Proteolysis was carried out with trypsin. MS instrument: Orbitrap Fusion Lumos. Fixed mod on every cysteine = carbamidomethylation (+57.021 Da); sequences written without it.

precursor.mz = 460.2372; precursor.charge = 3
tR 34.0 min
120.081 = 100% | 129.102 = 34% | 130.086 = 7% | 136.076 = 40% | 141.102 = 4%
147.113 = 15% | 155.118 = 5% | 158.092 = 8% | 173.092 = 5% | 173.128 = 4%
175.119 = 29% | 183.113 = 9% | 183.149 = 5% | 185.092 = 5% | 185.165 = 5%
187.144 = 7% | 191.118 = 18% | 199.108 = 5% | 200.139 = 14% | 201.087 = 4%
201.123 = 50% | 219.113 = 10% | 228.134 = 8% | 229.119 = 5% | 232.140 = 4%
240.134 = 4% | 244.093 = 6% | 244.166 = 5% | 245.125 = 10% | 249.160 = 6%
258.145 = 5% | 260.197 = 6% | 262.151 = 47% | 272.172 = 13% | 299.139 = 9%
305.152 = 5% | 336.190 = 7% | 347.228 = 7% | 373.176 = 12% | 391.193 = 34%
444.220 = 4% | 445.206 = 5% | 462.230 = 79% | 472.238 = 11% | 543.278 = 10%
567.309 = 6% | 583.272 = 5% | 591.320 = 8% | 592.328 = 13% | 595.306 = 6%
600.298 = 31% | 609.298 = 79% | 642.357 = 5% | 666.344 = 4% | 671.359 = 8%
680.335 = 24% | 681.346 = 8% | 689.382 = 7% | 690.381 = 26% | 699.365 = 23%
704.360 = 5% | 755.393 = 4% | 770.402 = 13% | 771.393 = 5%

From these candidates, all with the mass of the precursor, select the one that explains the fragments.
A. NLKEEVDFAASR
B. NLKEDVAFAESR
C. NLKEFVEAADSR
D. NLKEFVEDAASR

Answer: B
Compare the matched b and y ions: 3 for A, 11 for B, 3 for C and 3 for D.

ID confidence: confident, 99%
Annotation: y1 +R (175.12) | y2 +S (262.15) | y3 +E (391.19) | y4 +A (462.23) | y5 +F (609.30) | y5^2 (305.15) | y6 +A (680.34) | b2 +NL (228.13) | b5 +KED (600.30) | b6 +V (699.37) | b7 +A (770.40) | y1-NH3 (158.09) | y2-NH3 (245.13) | y4-H2O (444.22) | y4-NH3 (445.21) | b5-NH3 (583.27) | a2 (200.14) | int AE-CO (173.09) | int AF-CO (191.12) | int AE (201.09) | int AF (219.11) | int KE-H2O (240.13) | int KE (258.15) | int KEDV (472.24) | Imm-F (120.08)